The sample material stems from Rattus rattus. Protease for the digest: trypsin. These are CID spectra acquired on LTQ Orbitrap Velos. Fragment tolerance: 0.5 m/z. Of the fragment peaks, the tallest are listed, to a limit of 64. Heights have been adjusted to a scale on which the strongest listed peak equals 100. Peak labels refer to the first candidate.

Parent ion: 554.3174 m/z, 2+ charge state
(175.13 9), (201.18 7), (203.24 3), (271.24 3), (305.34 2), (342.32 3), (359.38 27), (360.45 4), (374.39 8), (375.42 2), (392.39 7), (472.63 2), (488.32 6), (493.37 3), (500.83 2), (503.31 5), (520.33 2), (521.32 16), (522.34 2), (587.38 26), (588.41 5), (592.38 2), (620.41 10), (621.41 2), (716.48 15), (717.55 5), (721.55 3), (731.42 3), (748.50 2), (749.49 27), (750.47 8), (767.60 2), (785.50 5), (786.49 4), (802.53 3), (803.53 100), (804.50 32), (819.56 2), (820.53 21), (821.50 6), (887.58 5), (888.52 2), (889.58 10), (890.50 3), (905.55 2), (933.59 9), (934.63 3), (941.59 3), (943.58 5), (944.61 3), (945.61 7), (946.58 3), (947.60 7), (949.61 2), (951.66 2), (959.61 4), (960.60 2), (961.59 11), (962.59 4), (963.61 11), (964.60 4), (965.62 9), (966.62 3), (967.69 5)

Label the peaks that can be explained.
175.13 [y1 +R]; 359.38 [y3 +AL]; 488.32 [y4 +E]; 587.38 [y5 +V]; 716.48 [y6 +E]; 392.39 [b1 +(itraq8)-S]; 521.32 [b2 +E]; 620.41 [b3 +V]; 749.49 [b4 +E]; 820.53 [b5 +A]; 933.59 [b6 +L]; 271.24 [y2-17]; 342.32 [y3-17]; 503.31 [b2-18]; 731.42 [b4-18]; 802.53 [b5-18]; 803.53 [b5-17]; 493.37 [a2]; 360.45 [y3+i]; 522.34 [b2+i]; 588.41 [y5+i]; 621.41 [b3+i]; 717.55 [y6+i]; 750.47 [b4+i]; 804.50 [b5-17+i]; 821.50 [b5+i]; 934.63 [b6+i]

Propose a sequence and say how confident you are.
(itraq8)-SEVEALR (confidence 99%)

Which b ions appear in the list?
b1, b2, b3, b4, b5 and b6.